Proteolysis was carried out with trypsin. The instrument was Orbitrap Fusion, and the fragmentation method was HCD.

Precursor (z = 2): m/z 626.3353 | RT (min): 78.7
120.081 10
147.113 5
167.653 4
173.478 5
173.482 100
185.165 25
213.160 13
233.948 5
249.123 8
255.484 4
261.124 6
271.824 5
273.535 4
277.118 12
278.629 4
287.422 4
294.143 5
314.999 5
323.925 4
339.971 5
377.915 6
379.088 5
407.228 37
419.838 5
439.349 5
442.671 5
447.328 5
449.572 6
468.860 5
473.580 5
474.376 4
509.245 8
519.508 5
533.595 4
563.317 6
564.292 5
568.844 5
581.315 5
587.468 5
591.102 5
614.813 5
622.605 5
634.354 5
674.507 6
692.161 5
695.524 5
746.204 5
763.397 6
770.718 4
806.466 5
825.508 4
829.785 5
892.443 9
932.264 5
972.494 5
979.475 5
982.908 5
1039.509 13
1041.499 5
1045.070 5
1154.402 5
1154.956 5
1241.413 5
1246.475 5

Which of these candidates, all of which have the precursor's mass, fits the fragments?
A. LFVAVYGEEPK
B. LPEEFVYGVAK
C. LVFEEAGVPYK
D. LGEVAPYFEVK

Which one? C, LVFEEAGVPYK. A count of matched b and y ions gives 2 for A, 1 for B, 8 for C and 1 for D.

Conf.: 99%
Ions assigned:
120.08 → F immonium
147.11 → y1
185.17 → a2
213.16 → b2
407.23 → y3
563.32 → y5
634.35 → y6
763.40 → y7
892.44 → y8
1039.51 → y9